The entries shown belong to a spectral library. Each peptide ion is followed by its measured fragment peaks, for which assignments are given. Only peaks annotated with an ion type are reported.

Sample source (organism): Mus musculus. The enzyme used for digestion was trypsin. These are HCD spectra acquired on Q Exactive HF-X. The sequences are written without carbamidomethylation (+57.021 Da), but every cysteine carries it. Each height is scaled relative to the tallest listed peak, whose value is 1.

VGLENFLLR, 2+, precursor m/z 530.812
BEGIN PEAKS
(961.547 1.00) [y(8)]
(904.523 0.20) [y(7)]
(791.442 0.86) [y(6)]
(773.428 0.11) [b(7)]
(662.398 0.74) [y(5)]
(548.361 0.21) [y(4)]
(452.765 0.05) [y(7) 2+]
(401.287 0.25) [y(3)]
(300.156 0.05) [int GLE]
(288.204 0.17) [y(2)]
(270.180 0.15) [b(3)]
(243.135 0.17) [int LE]
(215.140 0.12) [int LE-CO]
(175.119 0.32) [y(1)]
(171.113 0.11) [int GL]
(157.097 0.21) [b(2)]
(143.118 0.16) [int GL-CO]
(129.103 0.14) [a(2)]
(120.081 0.17) [immonium F]
(102.055 0.08) [immonium E]
END PEAKS
Estimated probability: 0.99